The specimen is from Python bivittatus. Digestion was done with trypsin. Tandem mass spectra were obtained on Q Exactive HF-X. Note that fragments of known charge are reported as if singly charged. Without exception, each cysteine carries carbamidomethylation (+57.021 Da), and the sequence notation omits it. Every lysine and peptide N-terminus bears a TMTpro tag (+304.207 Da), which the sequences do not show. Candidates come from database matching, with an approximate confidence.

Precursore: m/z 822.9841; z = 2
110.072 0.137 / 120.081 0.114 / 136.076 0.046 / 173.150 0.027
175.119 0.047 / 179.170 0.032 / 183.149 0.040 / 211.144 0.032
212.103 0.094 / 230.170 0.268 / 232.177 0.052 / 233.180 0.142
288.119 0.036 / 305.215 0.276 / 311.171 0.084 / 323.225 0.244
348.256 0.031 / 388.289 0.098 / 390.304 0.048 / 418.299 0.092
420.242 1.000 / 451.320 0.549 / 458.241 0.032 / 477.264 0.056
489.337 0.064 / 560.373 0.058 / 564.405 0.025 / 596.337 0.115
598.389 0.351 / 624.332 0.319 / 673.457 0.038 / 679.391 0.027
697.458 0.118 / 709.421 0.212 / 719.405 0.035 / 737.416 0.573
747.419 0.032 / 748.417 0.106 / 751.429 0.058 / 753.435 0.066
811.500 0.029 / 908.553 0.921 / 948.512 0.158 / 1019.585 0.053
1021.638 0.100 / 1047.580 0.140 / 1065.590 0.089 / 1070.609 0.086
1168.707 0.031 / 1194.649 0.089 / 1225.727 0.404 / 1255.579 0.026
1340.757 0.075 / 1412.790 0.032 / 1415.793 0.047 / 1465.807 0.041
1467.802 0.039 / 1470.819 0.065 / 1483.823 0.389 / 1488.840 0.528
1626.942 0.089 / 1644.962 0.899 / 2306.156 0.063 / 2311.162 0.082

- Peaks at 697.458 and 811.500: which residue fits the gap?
  The separation is 114.042, consistent with asparagine (N) at residue mass 114.043.

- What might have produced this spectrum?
  N(deam)GFLPNVFK
Estimated confidence: confident
Not ruled out: none

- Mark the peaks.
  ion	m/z
imm. F	120.081
int(LP-CO)	183.149
int(LP)	211.144
int(PN)	212.103
tag ion	305.215
int(PNV)	311.171
b1	420.242
y1	451.320
int(PNVF)	458.241
b2	477.264
a3	596.337
y2	598.389
b3	624.332
y3	697.458
a4	709.421
b4-H2O	719.405
b4	737.416
y4	811.500
y5	908.553
b6	948.512
a7	1019.585
y6	1021.638
b7	1047.580
y7	1168.707
b8	1194.649
y8	1225.727
p	1644.962